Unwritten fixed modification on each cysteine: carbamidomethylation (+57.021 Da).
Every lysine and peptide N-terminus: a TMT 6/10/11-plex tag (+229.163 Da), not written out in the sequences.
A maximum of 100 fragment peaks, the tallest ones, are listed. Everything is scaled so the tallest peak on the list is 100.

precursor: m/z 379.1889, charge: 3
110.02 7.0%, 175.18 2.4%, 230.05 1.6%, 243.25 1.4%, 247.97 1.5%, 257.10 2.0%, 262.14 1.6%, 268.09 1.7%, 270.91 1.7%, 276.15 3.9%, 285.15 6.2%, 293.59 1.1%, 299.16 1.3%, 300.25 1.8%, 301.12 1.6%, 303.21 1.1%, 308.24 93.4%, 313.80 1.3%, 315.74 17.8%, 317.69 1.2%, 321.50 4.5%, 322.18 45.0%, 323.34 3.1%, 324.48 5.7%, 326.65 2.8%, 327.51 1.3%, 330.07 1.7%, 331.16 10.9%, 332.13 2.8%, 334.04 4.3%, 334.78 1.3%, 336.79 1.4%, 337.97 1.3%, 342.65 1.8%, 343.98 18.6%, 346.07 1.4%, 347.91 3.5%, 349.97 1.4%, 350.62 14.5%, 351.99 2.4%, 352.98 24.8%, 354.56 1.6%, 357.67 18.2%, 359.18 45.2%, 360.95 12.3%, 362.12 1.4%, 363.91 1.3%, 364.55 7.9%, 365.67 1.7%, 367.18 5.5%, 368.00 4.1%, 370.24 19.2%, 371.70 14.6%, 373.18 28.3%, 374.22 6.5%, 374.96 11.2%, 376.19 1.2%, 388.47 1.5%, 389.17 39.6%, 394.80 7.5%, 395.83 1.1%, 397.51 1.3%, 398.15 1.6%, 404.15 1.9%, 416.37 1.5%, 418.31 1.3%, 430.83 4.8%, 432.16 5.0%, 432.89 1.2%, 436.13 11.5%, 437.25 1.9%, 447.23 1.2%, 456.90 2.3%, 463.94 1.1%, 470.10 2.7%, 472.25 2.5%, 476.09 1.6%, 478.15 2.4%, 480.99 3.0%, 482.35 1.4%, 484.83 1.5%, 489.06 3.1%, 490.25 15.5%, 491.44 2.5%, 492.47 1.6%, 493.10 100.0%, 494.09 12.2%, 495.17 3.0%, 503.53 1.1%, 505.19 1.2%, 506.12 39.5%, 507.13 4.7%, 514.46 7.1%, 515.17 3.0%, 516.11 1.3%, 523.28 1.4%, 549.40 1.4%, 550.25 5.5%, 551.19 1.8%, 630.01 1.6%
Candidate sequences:
  EFHGCTR - 99%
Elemental formula: C45[13C]4H75N14[15N]O14S
Monoisotopic mass: 1134.5443 Da
Explained intensity: 49%
Bonds covered: 6 of 6
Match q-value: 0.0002
Taxon: Mus musculus
Precursor neutral mass: 1134.545 Da
Order not shown by the fragments: none
Explained peaks:
mz,ion
175.18,y1
276.15,y2
436.13,y3
493.10,y4
315.74,y5^2+
389.17,y6^2+
359.18,b1
506.12,b2
322.18,b3^2+
350.62,b4^2+
331.16,a1
478.15,a2
373.18,precursor-18^3+
110.02,imm(H)
437.25,y3 iso1
494.09,y4 iso1
507.13,b2 iso1

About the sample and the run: The origin of the sample is Mus musculus. Proteins were proteolysed with trypsin. Tandem mass spectra were obtained by CID. Fragment tolerance: 0.5 m/z.